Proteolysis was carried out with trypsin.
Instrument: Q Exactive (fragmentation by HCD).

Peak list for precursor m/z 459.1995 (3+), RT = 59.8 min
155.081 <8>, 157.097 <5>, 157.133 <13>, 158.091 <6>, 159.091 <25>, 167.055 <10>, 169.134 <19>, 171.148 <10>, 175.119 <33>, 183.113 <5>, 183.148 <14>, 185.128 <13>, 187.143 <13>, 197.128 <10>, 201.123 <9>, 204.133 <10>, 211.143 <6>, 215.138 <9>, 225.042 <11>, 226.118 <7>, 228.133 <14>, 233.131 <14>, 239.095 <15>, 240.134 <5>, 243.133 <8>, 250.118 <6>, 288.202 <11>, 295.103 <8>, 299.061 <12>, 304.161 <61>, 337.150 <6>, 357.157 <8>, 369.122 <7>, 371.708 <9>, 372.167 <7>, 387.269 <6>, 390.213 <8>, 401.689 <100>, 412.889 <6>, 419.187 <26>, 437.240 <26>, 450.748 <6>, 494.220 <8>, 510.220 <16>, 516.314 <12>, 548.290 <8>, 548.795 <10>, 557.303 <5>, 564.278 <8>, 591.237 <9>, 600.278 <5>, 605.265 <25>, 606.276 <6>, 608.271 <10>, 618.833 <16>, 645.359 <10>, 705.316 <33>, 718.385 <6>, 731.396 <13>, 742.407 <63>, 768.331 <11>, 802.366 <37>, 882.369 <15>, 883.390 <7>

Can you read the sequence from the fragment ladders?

Precursor m/z 459.1995 at 3+ works out to 1374.577 Da neutral mass.

y ladder (C-terminus first), start = water + proton (19.018):
y1 175.119: +156.101 = R
y2 304.161: +129.042 = E
y3 419.187: +115.026 = D
y4 605.265: +186.078 = W
y5 768.331: +163.066 = Y
y6 882.369: +114.038 = N
Remaining mass between the last y ion and MH+: 493.21 = an unassigned stretch

The b-ion series, read from the N-terminus, with a start of 1.007 (one proton):
b? 357.157: +356.150 = an unassigned stretch
b? 494.220: +137.063 = H
b? 608.271: +114.051 = N

Result: <356.150>HNYWDER, incomplete where a mass is shown.

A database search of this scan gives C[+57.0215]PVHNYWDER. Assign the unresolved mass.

C[+57.0215]PV weighs 356.152, for the gap of 356.150.
Its calculated mass is 1374.578 Da, and the precursor gives 1374.577.

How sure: 99%
What each peak is: 175.119 [y1], 304.161 [y2], 419.187 [y3], 605.265 [y4], 768.331 [y5], 882.369 [y6], 510.220 [y7++], 357.157 [b3], 494.220 [b4], 608.271 [b5], 158.091 [y1-NH3], 591.237 [b5-NH3], 159.091 [imm(W)]